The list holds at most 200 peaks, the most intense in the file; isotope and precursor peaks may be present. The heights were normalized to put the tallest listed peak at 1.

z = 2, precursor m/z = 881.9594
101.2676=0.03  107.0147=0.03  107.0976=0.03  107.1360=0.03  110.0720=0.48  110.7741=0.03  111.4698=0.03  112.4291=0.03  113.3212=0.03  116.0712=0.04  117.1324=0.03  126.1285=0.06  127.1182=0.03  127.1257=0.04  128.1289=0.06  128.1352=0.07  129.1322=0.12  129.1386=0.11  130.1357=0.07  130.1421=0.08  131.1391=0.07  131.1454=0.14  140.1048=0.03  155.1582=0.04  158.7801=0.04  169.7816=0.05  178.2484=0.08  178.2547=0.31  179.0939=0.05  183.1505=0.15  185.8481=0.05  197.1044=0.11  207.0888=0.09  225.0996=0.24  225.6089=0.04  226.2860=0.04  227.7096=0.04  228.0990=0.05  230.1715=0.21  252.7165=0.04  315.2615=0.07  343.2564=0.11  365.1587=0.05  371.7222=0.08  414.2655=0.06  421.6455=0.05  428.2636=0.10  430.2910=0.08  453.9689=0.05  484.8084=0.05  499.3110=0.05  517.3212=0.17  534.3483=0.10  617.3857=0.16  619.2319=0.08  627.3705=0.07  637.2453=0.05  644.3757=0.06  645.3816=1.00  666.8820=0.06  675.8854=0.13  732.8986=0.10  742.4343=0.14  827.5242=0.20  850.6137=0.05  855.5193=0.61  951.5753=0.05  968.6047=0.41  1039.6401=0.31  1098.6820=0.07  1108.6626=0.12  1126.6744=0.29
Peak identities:
mz,ion
110.07,H immonium
126.13,reporter
127.12,reporter
127.13,reporter
128.13,reporter
128.14,reporter
129.13,reporter
129.14,reporter
130.14,reporter
130.14,reporter
131.14,reporter
131.15,reporter
197.10,internal SH-CO
207.09,internal SH-H2O
225.10,internal SH
230.17,whole tag
315.26,a1
343.26,b1
430.29,b2
499.31,b3-H2O
517.32,b3
617.39,a4
619.23,y5-H2O
627.37,b4-H2O
637.25,y5
645.38,b4
666.88,b11-H2O^2+
675.89,b11^2+
742.43,b5
827.52,a6
855.52,b6
951.58,b7-NH3
968.60,b7
1039.64,b8
1098.68,a9
1108.66,b9-H2O
1126.67,b9
What it could be: {"[TMT6plex]-LSSQPILASHSC[Carbamidomethyl]AY": "99%"}
Modified residues: a TMT 6/10/11-plex tag on the N-terminus and carbamidomethylation on C12; Bonds covered: 10 of 13; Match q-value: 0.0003; Species: Desulfitobacterium hafniense; Peptide ends: one end was not made by the enzyme; Order taken from the database: H10-S11, C12-Y14

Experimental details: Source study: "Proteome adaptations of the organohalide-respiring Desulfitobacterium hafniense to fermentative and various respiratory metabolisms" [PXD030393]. The biological material was derived from Desulfitobacterium hafniense DCB-2. Sample details: strain: DCB-2; material: cells; extract: OFF-Gel peptide fraction; fraction: 09. The digesting enzyme was trypsin. Acquisition details: instrument Orbitrap Fusion Lumos, fragmentation HCD.